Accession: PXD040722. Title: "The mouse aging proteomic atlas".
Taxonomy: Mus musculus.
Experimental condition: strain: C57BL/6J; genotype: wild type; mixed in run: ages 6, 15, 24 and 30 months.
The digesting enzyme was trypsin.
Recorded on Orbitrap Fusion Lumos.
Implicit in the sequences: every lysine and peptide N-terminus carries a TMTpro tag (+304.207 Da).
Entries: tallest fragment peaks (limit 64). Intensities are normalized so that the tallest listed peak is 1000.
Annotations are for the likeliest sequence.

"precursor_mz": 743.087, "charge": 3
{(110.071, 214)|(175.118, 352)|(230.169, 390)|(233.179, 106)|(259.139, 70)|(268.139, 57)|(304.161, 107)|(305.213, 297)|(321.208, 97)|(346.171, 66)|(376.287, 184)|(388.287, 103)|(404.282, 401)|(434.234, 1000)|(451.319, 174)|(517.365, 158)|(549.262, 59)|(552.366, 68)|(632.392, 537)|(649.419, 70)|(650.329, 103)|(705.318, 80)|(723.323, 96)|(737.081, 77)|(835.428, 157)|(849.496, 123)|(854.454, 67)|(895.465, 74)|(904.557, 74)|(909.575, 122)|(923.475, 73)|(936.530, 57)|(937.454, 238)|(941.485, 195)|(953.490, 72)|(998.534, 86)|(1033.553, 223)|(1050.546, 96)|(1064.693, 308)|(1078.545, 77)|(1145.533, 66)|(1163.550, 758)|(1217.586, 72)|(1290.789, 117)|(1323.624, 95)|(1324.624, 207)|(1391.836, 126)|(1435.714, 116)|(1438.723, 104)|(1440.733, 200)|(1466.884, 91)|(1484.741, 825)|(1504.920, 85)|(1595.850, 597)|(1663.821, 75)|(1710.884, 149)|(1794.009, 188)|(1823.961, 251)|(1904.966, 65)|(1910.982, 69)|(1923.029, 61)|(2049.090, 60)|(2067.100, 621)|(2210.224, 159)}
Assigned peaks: 175.118 -> y1, 434.234 -> y4, 549.262 -> y5, 723.323 -> y7, 937.454 -> y9, 1163.550 -> y11, 1595.850 -> y12, 1710.884 -> y13, 1823.961 -> y14, 404.282 -> b1, 517.365 -> b2, 632.392 -> b3, 1064.693 -> b4, 1290.789 -> b6, 1391.836 -> b7, 1504.920 -> b8, 1794.009 -> b11, 259.139 -> y2-NH3, 346.171 -> y3-NH3, 705.318 -> y7-H2O, 1145.533 -> y11-H2O, 376.287 -> a1, 737.081 -> p-H2O+++, 305.213 -> cleaved tag
Call: VLDKPETLSSDASTR
Estimated confidence: 99%
Lower-ranked matches: -
PTMs: only the fixed ones | Molecular formula: C83[13C]14H165N21[15N]4O33 | Calculated monoisotopic mass: 2226.2353 Da | Intensity explained: 52% | Backbone bonds with an ion: 10 of 14 | From protein: Very long-chain specific acyl-CoA dehydrogenase, mitochondrial (Acadvl, P50544) | Measured neutral mass: 2226.239 Da | Stretches of unproven order: P5-E6, A12-T14